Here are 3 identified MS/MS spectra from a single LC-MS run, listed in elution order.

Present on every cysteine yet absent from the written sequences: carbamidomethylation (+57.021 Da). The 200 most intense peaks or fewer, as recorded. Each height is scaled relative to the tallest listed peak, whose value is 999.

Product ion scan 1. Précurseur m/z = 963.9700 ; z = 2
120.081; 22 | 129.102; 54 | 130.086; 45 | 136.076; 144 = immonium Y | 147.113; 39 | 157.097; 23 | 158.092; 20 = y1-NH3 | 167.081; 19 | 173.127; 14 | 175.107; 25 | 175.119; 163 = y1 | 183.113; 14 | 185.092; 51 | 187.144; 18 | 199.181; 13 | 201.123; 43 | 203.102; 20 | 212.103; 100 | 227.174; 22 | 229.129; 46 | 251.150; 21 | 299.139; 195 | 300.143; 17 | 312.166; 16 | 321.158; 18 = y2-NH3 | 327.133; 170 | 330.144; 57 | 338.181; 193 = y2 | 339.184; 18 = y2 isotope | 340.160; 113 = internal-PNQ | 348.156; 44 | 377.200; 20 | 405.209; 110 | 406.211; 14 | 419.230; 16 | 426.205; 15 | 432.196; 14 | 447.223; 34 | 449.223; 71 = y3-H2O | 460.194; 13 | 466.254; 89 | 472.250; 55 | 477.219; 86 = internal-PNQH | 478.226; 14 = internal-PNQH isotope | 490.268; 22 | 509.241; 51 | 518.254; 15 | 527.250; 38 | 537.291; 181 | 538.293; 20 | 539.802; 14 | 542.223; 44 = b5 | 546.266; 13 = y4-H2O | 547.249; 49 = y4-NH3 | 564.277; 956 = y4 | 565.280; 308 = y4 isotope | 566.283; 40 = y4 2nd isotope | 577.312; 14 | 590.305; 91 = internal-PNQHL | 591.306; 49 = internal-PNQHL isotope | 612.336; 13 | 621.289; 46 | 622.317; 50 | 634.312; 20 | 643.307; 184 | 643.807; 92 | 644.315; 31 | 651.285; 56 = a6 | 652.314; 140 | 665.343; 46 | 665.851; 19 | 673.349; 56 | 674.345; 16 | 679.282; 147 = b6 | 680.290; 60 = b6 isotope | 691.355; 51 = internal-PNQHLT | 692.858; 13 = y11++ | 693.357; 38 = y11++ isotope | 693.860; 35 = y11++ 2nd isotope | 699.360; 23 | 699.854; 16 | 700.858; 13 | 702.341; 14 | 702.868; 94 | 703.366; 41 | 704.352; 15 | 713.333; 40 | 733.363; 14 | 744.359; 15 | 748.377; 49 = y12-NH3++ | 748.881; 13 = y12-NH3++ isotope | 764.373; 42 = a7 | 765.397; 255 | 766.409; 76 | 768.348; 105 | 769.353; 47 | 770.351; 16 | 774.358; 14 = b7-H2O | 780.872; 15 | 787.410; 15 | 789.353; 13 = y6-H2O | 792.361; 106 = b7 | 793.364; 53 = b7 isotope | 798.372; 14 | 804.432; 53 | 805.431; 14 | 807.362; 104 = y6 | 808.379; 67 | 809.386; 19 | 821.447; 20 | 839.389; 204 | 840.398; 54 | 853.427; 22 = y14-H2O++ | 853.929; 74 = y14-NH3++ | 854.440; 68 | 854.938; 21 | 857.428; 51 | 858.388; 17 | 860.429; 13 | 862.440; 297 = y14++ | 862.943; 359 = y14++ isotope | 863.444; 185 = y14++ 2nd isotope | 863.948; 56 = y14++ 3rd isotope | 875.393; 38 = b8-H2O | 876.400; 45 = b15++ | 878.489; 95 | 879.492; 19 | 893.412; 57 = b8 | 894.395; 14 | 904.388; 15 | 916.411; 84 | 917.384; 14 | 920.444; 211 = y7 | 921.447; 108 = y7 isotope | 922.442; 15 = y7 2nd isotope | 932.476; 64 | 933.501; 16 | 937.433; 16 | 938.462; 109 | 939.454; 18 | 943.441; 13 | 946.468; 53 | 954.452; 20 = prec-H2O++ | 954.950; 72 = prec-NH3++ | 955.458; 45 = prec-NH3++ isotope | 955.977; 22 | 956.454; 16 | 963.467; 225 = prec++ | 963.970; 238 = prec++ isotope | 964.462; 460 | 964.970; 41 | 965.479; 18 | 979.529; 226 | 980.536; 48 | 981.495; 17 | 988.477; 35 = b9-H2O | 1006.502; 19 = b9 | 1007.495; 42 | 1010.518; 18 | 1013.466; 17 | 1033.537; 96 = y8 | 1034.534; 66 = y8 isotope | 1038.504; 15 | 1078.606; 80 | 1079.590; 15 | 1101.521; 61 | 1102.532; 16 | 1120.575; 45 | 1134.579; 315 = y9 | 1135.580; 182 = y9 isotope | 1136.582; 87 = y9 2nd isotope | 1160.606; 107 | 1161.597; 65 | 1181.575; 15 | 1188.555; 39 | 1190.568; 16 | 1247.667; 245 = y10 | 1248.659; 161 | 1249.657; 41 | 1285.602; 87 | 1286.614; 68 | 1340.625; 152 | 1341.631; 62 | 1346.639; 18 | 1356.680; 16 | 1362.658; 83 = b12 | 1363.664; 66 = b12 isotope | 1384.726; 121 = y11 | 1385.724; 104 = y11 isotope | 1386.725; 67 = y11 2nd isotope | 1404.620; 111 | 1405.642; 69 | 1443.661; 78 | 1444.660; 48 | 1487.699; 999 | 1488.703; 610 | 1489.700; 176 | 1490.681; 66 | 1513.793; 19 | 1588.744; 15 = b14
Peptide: SDPNQHLTIIQDPEYR selected as M+1
Assignment confidence: 0.90
Observed mass: 1925.925 Da (M+1 peak)

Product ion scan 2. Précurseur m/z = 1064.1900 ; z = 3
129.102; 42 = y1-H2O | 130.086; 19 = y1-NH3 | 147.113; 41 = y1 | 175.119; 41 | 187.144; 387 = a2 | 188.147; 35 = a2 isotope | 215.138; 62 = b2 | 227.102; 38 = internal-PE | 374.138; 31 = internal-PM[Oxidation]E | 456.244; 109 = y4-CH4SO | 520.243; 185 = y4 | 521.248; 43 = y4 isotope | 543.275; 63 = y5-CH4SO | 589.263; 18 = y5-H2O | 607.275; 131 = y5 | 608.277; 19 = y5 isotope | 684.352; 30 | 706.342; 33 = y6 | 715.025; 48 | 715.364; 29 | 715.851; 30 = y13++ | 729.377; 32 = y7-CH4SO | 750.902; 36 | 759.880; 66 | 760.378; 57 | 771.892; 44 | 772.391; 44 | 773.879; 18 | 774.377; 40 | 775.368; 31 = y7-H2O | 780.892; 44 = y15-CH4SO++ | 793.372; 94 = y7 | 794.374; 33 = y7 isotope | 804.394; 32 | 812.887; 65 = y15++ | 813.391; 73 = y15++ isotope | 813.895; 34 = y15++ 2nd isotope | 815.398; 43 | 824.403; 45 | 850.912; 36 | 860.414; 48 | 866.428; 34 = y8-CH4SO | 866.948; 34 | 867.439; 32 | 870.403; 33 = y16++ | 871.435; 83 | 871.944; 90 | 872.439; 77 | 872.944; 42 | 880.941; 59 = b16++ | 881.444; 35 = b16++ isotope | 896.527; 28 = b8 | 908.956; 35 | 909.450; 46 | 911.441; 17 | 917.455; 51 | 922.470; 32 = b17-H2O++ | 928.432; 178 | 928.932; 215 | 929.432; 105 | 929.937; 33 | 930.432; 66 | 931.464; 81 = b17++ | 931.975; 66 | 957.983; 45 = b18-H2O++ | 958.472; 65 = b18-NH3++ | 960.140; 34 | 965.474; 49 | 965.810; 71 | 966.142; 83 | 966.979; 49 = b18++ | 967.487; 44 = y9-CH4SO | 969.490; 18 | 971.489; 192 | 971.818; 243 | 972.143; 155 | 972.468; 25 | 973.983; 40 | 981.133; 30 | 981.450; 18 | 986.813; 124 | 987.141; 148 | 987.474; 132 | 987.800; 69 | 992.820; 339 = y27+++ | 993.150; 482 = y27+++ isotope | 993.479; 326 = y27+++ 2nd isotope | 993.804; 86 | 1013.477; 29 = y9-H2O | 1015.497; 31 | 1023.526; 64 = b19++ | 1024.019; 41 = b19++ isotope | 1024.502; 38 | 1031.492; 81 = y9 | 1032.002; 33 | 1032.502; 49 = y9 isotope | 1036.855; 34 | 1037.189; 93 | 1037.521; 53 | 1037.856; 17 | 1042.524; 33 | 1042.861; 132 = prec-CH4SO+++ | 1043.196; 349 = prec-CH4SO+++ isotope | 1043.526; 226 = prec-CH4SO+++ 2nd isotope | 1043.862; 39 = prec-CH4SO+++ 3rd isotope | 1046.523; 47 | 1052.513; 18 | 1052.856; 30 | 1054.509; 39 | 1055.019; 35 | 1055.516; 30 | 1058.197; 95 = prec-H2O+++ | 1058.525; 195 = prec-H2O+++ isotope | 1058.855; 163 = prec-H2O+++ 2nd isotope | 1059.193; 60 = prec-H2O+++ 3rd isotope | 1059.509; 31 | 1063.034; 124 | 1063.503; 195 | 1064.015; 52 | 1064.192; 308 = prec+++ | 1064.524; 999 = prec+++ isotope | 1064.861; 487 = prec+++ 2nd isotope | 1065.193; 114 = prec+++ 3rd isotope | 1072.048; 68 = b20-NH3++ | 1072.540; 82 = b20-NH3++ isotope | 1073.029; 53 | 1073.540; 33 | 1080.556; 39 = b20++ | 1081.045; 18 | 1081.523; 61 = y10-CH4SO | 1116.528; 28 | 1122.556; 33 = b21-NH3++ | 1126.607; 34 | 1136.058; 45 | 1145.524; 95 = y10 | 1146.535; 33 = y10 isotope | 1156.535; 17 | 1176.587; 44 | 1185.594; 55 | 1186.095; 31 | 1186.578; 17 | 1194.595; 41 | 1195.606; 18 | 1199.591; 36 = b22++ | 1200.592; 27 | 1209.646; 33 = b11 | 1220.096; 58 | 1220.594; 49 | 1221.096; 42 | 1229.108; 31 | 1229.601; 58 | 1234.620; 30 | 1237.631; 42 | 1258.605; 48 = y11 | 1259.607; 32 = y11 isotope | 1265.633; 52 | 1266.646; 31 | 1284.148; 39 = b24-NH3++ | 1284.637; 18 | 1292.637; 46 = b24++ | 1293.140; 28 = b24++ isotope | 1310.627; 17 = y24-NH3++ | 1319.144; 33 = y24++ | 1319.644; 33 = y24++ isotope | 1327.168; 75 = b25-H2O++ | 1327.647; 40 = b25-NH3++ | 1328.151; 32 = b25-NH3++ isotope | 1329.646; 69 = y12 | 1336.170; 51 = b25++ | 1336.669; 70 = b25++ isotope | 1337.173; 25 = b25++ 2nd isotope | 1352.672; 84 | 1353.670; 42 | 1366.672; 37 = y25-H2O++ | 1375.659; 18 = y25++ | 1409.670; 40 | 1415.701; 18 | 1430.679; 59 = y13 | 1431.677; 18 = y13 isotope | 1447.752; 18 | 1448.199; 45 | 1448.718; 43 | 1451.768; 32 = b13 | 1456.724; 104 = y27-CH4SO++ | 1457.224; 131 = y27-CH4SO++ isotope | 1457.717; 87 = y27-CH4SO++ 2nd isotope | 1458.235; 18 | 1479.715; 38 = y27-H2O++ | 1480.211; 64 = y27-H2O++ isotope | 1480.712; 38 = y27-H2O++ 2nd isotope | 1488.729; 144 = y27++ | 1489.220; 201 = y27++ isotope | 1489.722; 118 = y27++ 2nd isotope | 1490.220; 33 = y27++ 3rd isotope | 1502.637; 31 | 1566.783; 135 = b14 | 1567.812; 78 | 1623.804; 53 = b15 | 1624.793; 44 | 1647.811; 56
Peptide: TIPELSVRPSELEDGHTALNTHSVSPM[Oxidation]EK
Assignment confidence: 0.99
Observed mass: 3189.548 Da

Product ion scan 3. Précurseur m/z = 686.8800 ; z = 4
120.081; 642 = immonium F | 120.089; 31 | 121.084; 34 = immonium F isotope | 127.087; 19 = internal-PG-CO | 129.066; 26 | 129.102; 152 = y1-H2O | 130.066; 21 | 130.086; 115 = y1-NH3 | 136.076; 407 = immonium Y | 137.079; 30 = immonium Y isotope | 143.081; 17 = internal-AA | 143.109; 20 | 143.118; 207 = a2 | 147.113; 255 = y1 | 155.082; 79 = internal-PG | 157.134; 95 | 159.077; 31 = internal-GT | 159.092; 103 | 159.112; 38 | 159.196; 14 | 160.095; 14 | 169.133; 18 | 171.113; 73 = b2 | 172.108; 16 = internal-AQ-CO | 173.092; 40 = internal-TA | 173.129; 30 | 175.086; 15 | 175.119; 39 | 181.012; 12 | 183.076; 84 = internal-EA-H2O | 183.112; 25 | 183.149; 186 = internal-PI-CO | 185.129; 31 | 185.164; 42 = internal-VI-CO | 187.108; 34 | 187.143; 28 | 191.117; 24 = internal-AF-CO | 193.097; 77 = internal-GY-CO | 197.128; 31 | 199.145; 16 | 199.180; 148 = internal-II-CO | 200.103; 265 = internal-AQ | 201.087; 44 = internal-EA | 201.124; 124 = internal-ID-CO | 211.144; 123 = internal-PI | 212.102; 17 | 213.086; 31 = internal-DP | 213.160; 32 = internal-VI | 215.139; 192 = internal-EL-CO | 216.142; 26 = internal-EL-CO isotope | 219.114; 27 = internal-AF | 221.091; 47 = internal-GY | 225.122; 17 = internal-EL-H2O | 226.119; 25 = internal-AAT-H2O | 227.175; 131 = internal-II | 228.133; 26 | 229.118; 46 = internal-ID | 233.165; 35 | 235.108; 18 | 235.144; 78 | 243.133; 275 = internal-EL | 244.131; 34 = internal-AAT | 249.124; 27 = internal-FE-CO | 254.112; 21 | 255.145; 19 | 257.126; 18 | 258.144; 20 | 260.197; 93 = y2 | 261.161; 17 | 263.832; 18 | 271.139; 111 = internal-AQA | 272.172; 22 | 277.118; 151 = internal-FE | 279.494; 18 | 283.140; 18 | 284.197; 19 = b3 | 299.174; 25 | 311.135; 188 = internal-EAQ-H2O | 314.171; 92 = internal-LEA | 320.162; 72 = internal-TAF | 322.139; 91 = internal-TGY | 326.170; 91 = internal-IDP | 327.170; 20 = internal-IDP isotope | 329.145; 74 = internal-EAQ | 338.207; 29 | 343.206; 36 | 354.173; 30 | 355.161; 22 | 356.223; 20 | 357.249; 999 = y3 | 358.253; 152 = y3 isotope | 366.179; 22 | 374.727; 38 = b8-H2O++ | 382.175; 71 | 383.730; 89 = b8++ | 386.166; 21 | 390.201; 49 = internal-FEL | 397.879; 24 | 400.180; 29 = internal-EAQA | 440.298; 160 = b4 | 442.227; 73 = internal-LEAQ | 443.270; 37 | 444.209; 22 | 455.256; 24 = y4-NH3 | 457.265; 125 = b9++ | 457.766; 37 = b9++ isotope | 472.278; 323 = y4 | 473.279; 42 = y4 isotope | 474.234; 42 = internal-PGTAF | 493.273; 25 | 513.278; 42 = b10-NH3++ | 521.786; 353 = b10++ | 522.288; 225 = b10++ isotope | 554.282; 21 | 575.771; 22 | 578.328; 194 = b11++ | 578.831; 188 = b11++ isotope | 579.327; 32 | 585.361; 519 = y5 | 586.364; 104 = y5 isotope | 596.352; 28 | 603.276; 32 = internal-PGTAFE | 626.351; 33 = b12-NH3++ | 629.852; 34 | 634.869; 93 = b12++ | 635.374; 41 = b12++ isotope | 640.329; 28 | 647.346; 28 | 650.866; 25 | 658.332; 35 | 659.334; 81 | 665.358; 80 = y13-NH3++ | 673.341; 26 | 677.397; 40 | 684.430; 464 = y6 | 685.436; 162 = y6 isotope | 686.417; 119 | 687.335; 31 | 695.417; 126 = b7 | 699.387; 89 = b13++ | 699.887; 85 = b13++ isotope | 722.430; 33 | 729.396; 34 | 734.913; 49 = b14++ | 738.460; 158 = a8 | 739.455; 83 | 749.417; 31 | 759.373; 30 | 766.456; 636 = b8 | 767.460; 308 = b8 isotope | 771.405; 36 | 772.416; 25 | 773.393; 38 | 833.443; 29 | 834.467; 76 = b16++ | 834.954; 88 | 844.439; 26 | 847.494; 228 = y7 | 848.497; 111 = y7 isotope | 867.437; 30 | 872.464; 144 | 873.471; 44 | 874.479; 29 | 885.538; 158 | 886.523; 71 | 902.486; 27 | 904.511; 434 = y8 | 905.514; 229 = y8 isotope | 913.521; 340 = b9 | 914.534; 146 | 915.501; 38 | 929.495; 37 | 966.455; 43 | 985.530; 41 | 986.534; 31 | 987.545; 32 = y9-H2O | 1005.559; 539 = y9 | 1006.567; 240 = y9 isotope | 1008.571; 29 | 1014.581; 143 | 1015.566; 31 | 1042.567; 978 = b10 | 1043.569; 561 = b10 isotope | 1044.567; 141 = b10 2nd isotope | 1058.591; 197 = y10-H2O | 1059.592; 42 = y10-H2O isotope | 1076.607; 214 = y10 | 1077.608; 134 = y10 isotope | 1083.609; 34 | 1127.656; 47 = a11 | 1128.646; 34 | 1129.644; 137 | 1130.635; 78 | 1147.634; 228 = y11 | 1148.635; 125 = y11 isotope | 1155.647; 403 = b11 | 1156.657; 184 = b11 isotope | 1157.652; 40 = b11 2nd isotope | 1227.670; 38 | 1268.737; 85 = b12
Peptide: GIIRPGTAFELLEAQAATGYVIDPIK selected as M+1
Assignment confidence: 0.90
Observed mass: 2743.491 Da (M+1 peak)

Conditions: Origin (species): Homo sapiens. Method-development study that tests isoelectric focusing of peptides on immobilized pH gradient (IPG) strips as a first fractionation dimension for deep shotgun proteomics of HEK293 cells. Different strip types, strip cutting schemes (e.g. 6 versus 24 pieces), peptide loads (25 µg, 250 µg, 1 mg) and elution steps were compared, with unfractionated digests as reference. Sample conditions: run type: fraction series; strain: HEK293; material: cells; dose: 250 µg peptide; fraction: 03. The enzyme used for digestion was trypsin. Fragmented by HCD.